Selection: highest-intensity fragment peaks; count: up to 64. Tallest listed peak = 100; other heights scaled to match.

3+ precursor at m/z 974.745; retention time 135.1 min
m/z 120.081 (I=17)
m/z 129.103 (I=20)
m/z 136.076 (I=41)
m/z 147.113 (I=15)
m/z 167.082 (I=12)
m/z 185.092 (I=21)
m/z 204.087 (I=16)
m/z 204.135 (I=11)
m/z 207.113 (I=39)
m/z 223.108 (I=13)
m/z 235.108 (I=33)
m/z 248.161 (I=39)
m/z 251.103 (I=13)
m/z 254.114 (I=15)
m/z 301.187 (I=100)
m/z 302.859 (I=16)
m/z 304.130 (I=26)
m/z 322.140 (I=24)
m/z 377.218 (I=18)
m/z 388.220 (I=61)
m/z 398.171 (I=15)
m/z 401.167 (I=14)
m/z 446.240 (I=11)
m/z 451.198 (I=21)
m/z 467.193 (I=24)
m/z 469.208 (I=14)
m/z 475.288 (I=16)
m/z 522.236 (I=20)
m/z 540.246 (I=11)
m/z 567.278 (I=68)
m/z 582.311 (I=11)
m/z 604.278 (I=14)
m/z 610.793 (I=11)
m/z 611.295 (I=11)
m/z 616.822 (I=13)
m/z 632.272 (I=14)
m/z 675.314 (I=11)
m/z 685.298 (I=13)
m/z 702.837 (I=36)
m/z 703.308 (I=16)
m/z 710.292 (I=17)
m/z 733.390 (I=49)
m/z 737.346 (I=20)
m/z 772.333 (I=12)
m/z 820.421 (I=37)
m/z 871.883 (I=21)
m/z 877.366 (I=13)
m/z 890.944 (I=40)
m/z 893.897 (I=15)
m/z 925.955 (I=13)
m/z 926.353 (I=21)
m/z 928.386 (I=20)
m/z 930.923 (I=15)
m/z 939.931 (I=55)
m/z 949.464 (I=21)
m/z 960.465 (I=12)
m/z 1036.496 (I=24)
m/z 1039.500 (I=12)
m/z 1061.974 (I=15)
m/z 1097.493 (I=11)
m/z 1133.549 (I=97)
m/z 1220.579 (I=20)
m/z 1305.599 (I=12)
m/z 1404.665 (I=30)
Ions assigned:
m/z 147.113: y1
m/z 204.135: y2
m/z 301.187: y3
m/z 388.220: y4
m/z 733.390: y7
m/z 820.421: y8
m/z 949.464: y9
m/z 1036.496: y10
m/z 1133.549: y11
m/z 567.278: y11(2+)
m/z 1220.579: y12
m/z 610.793: y12(2+)
m/z 1404.665: y14
m/z 702.837: y14(2+)
m/z 939.931: y18(2+)
m/z 235.108: b2
m/z 322.140: b3
m/z 632.272: b5
m/z 703.308: b6
m/z 877.366: b8
m/z 129.103: y1-18
m/z 737.346: y15-98(2+)
m/z 890.944: y18-98(2+)
m/z 930.923: y18-18(2+)
m/z 304.130: b3-18
m/z 467.193: b4-18
m/z 685.298: b6-18
m/z 772.333: b7-18
m/z 207.113: a2
m/z 604.278: a5
m/z 675.314: a6
m/z 167.082: PS-18 internal
m/z 185.092: PS internal
m/z 223.108: YS-28 internal
m/z 251.103: YS internal
m/z 398.171: SYF internal
m/z 401.167: SPSE internal
m/z 469.208: SYFA internal
m/z 120.081: imm(F)
m/z 136.076: imm(Y)
m/z 611.295: y12(2+) M+1
Peptide: AYSYFASSS[Phospho]PPLS[Phospho]PSSPSESPTFSPGK
Est. probability: 0.85
Close rivals: AYSYFAS[Phospho]SSPPLS[Phospho]PSSPSESPTFSPGK (0.10)
Too few site-determining ions to place the modification firmly.
Elemental formula: C125H182N28O49P2; Share of listed intensity explained: 75%; Backbone bonds with an ion: 17 of 26; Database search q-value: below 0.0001; Protein: Protein bassoon (BSN, Q9UPA5); Location: 1469-1495; Observed mass: 2921.213 Da

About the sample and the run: Origin (species): Homo sapiens. Experimental condition: material: brain tissue, entorhinal cortex; clinical group: Alzheimer's disease (Braak stage III-IV); extract: Fe(III)-IMAC phosphopeptide enrichment. The protease used was trypsin. Which instrument and fragmentation? Q Exactive HF and HCD.